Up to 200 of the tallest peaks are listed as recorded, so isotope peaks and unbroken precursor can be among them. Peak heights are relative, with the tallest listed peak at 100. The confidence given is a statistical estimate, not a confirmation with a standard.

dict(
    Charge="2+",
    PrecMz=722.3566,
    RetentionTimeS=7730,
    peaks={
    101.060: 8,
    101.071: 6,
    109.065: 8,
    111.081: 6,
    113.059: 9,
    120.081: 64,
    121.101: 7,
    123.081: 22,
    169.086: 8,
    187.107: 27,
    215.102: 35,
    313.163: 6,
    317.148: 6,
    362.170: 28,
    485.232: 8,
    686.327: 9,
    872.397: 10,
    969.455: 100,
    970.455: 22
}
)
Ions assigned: y5 (686.33), y6 (872.40), y7 (969.46), y7 2+ (485.23), b2 (215.10), b3 (362.17), a2 (187.11), imm F (120.08), y7 isotope (970.46)
Best hit: DVFLPWYNAYR (high, 99%)
From protein: isoleucine--tRNA ligase (CHLRE_16g651750v5, A8J9F3); Location: 675-685; Protein's organism: Chlamydomonas reinhardtii; Measured neutral mass: 1442.699 Da; Residues the ladder does not order: D1-V2, Y7-R11

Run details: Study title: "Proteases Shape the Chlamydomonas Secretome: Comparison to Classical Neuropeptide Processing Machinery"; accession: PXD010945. Sample species: Chlamydomonas reinhardtii. Conditions of this sample: material: soluble secretome of mating gametes; extract: SDS-PAGE gel slice, tryptic digest. The proteins were cleaved with trypsin. Which instrument? Orbitrap Fusion.